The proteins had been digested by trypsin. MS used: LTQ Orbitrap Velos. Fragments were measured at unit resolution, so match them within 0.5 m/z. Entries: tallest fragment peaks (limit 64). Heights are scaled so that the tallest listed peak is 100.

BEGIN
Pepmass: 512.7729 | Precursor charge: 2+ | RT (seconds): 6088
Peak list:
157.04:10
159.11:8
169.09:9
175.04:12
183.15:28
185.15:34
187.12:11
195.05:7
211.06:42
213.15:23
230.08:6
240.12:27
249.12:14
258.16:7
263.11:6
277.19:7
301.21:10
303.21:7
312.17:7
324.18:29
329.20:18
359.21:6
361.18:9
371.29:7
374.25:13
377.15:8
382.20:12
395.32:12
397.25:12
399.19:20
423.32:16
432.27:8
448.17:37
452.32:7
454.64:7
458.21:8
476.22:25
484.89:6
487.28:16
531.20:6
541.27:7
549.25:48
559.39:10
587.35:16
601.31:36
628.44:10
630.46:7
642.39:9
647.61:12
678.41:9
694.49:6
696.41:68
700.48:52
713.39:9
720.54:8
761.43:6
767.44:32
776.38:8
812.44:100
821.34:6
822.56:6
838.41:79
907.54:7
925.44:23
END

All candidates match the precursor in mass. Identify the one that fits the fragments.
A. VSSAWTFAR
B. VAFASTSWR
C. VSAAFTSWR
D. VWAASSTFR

C = VSAAFTSWR. Matches (b and y ions) = 5 for A, 6 for B, 12 for C and 3 for D.

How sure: probable
Fragment assignments:
mz,ion
157.04,y1-H2O
169.09,b2-H2O
175.04,y1
187.12,b2
230.08,a3
240.12,b3-H2O
258.16,b3
301.21,a4
312.17,b4-NH3
329.20,b4
361.18,y2
448.17,y3
458.21,b5-H2O
476.22,b5
531.20,y4-H2O
549.25,y4
696.41,y5
767.44,y6
821.34,y7-NH3
838.41,y7
907.54,y8-H2O
925.44,y8